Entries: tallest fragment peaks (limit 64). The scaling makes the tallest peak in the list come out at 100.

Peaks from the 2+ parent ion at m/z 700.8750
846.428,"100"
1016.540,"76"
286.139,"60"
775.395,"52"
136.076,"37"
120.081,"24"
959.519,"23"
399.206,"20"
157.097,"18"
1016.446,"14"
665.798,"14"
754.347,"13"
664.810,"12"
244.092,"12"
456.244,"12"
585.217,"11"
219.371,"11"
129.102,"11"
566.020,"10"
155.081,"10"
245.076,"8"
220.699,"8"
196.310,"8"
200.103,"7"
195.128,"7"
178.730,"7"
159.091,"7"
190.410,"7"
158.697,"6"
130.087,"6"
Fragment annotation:
* 129.10 = a(2)
* 157.10 = b(2)
* 286.14 = b(3)
* 775.40 = y(7)
* 846.43 = y(8)
* 959.52 = y(9)
* 1016.54 = y(10)
Ranking:
  VGEVGIAGLTEAER - strong, 90%
PTMs: none
Molecular formula: C59H101N17O22
Theoretical neutral mass: 1399.7307 Da
Matched intensity: 56%
Protein match: Iron-regulated protein (THSYN_07990, A0A2K8UHU2)
Organism: Candidatus Thiodictyon
Residues the ladder does not order: V1-G2, G8-R14

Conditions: Derived from Candidatus Thiodictyon syntrophicum str. Cad16. Recorded for this sample: strain: Cad16T; genome: GCA_002813775.1; material: cells from in situ dialysis bag culture; medium: autotrophic Pfennig's medium II; setting: Lake Cadagno chemocline, in situ. Proteolysis: trypsin. Spectra were acquired by HCD fragmentation; the instrument was Q Exactive.